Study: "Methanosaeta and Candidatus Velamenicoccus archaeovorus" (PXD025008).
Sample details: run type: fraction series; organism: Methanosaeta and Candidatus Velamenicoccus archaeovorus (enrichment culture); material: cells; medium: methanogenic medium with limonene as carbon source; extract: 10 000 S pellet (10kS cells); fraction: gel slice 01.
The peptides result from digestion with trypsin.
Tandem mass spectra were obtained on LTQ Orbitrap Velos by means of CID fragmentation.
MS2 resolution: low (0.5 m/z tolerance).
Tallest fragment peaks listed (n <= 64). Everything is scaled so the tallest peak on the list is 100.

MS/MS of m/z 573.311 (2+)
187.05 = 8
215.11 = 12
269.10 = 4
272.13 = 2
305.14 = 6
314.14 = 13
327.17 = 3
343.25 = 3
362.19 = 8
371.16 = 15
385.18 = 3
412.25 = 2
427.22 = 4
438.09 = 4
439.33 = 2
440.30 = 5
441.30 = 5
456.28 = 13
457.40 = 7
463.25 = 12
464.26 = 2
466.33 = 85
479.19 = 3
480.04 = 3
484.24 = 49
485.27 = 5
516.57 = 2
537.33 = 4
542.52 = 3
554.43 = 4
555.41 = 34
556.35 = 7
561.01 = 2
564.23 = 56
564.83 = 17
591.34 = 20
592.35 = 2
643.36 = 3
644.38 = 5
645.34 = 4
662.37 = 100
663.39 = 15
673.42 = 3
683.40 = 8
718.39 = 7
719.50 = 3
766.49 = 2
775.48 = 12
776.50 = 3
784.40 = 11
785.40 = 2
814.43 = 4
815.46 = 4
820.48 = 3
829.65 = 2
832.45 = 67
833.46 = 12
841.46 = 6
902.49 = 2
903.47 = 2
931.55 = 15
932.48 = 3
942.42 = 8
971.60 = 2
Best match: DVVGIAQTGTGK (near certain, 99%)
Modifications: none
Calculated mass: 1144.6088 Da
Cleavages seen: 9 of 11
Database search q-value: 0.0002
Measured neutral mass: 1144.607 Da
Stretches of unproven order: D1-V2, G11-K12
Ion assignments:
187.05 = 8 unknown
215.11 = 12 b2
269.10 = 4 unknown
272.13 = 2 unknown
305.14 = 6 y3
314.14 = 13 b3
327.17 = 3 unknown
343.25 = 3 a4
362.19 = 8 y4
371.16 = 15 b4
385.18 = 3 unknown
412.25 = 2 unknown
427.22 = 4 unknown
438.09 = 4 unknown
439.33 = 2 unknown
440.30 = 5 unknown
441.30 = 5 unknown
456.28 = 13 a5
457.40 = 7 unknown
463.25 = 12 y5
464.26 = 2 y5 13C
466.33 = 85 y10 2+ or b5-H2O
479.19 = 3 unknown
480.04 = 3 unknown
484.24 = 49 b5
485.27 = 5 b5 13C
516.57 = 2 unknown
537.33 = 4 b6-H2O
542.52 = 3 unknown
554.43 = 4 unknown
555.41 = 34 b6
556.35 = 7 b6 13C
561.01 = 2 unknown
564.23 = 56 parent-H2O 2+
564.83 = 17 unknown
591.34 = 20 y6
592.35 = 2 y6 13C
643.36 = 3 unknown
644.38 = 5 y7-H2O
645.34 = 4 unknown
662.37 = 100 y7
663.39 = 15 y7 13C
673.42 = 3 unknown
683.40 = 8 b7
718.39 = 7 unknown
719.50 = 3 unknown
766.49 = 2 b8-H2O
775.48 = 12 y8
776.50 = 3 y8 13C
784.40 = 11 b8
785.40 = 2 b8 13C
814.43 = 4 y9-H2O
815.46 = 4 unknown
820.48 = 3 unknown
829.65 = 2 unknown
832.45 = 67 y9
833.46 = 12 y9 13C
841.46 = 6 b9
902.49 = 2 unknown
903.47 = 2 unknown
931.55 = 15 y10
932.48 = 3 y10 13C
942.42 = 8 b10
971.60 = 2 unknown